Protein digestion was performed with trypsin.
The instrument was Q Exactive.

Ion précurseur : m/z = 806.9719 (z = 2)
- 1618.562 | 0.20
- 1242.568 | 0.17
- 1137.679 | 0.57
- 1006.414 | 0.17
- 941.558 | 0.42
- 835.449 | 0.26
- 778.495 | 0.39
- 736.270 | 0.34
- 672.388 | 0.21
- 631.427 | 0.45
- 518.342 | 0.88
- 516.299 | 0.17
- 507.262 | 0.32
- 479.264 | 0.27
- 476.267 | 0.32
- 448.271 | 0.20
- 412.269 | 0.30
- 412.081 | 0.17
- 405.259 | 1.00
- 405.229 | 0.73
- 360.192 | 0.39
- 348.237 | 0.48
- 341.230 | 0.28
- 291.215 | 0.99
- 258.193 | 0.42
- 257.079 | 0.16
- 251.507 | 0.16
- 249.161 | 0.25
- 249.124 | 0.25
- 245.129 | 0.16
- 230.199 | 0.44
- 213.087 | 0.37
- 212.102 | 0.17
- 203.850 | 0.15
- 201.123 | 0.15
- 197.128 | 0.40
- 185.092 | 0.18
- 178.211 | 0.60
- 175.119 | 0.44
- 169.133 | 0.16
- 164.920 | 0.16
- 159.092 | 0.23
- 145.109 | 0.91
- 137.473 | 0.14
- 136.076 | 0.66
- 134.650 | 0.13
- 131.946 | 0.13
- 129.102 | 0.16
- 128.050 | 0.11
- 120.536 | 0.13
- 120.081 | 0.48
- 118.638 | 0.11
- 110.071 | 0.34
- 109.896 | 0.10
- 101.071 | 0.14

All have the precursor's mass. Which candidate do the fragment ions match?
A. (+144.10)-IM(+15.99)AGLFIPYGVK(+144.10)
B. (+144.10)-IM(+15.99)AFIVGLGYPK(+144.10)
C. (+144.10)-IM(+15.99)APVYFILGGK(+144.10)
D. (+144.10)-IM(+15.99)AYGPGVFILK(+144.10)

C, (+144.10)-IM(+15.99)APVYFILGGK(+144.10). Per candidate, the matched b and y ions number 5 for A, 5 for B, 13 for C and 5 for D.

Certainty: secure, 99%
Ions assigned: {"imm F": 120.081, "imm Y": 136.076, "cleaved tag": 145.109, "int PV-CO": 169.133, "int PV": 197.128, "a1": 230.199, "b1": 258.193, "y1": 291.215, "b2-CH4SO": 341.230, "y2": 348.237, "int PVY": 360.192, "b2": 405.229, "y3": 405.259, "b3-CH4SO": 412.269, "a3": 448.271, "b3": 476.267, "int PVYF": 507.262, "y4": 518.342, "y5": 631.427, "b5": 672.388, "y6": 778.495, "b6": 835.449, "y7": 941.558, "y9": 1137.679}